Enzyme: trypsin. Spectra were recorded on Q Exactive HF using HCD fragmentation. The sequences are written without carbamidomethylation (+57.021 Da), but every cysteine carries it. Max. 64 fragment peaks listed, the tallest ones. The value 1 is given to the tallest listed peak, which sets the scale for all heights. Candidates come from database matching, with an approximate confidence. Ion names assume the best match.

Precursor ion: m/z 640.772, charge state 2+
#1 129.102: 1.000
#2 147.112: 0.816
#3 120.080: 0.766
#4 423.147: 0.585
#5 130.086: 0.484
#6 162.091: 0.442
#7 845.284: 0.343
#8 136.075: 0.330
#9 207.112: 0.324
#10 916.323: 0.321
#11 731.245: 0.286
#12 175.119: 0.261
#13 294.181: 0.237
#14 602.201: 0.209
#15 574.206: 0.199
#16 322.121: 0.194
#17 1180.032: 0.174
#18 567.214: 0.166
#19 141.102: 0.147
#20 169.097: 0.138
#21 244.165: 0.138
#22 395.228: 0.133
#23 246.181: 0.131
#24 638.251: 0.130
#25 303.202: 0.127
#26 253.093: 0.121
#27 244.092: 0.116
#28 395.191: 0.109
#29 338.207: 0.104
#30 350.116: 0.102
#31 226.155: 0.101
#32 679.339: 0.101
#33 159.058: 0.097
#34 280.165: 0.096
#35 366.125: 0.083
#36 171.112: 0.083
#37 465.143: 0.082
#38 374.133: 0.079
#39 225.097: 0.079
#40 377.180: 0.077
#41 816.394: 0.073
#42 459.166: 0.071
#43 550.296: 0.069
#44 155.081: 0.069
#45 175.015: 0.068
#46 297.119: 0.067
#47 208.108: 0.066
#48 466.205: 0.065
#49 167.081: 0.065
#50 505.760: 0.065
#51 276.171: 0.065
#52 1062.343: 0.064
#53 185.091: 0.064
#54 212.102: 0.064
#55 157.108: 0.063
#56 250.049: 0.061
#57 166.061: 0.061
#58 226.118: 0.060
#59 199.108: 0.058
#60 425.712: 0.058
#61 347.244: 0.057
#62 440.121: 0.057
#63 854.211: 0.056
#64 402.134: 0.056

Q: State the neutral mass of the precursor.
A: 1279.529 Da, calculated as (m/z − 1.00728) × 2.

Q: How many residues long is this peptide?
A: A total of 10 residues.

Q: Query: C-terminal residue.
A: Lysine, symbol K.

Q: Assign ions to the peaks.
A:
147.112	y1 +K
294.181	y2 +F
550.296	y5 +NAA
679.339	y6 +E
816.394	y7 +H
350.116	b2 +(+26)-YC
465.143	b3 +D
602.201	b4 +H
731.245	b5 +E
366.125	b5^2
845.284	b6 +N
423.147	b6^2
916.323	b7 +A
129.102	y1-H2O
130.086	y1-NH3
276.171	y2-H2O
162.091	a1
322.121	a2
574.206	a4
225.097	int(DH-CO)
244.092	int(EN)
253.093	int(DH)
120.080	immonium F
136.075	immonium Y

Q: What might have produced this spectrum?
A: (+26)-YCDHENAAFK
Reliability: good
Not ruled out: -

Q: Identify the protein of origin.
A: Torsin-1A-interacting protein 1 (TOR1AIP1, Q5JTV8), residues 495 to 504; number of other genes with the same peptide: 1.

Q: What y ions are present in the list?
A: y1, y2, y5, y6 and y7.

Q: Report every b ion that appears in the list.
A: b2, b3, b4, b5, b6 and b7.

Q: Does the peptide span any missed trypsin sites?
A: No missed sites.